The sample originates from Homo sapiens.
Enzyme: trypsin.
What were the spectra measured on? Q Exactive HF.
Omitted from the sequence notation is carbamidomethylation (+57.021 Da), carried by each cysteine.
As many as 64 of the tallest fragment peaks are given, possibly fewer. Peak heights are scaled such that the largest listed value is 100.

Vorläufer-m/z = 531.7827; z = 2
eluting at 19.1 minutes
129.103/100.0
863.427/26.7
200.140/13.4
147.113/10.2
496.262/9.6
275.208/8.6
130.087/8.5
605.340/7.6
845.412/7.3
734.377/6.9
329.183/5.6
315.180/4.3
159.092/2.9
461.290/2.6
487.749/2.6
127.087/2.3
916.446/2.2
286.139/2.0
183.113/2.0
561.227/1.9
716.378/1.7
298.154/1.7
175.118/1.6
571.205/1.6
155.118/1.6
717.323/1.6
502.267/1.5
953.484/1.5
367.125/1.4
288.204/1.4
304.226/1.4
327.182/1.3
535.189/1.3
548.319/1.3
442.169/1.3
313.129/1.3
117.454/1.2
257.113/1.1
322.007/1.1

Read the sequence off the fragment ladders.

The uncharged mass of the precursor at m/z 531.7827 (2+) is 1061.551 Da.

y ions: C-terminus first, starting mass water plus a proton (19.018):
y1 147.113: +128.095 = K
y2 275.208: +128.095 = K
y3 461.290: +186.082 = W
y4 548.319: +87.029 = S
y5 605.340: +57.021 = G
y6 734.377: +129.037 = E
y7 863.427: +129.050 = E
Taking the last y ion from MH+ leaves 199.13 = tentatively A + K, order unknown

The b series is read from the N-terminus and starts from a proton (1.007):
b2 200.140: +199.133 = tentatively A + K, order unknown
b3 329.183: +129.043 = E
b ion 916.446: +587.263 = unidentified residues
How far from the last b ion to MH+ minus water? 128.10 = K

Result: [199.133 Da]EEGSWKK, incomplete where a mass is shown.

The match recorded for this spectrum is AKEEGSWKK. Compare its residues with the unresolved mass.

199.133: AK, 199.132 by calculation
Peptide mass: 1061.551 Da (calculated).

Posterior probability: 99%
Assignments:
- 129.103: y1-H2O
- 863.427: y7
- 200.140: b2
- 147.113: y1
- 496.262: y8²⁺
- 275.208: y2
- 130.087: y1-NH3
- 605.340: y5
- 845.412: y7-H2O
- 734.377: y6
- 329.183: b3
- 315.180: internal WK
- 159.092: imm. W
- 461.290: y3
- 487.749: y8-NH3²⁺
- 916.446: b8
- 183.113: b2-NH3
- 716.378: y6-H2O
- 548.319: y4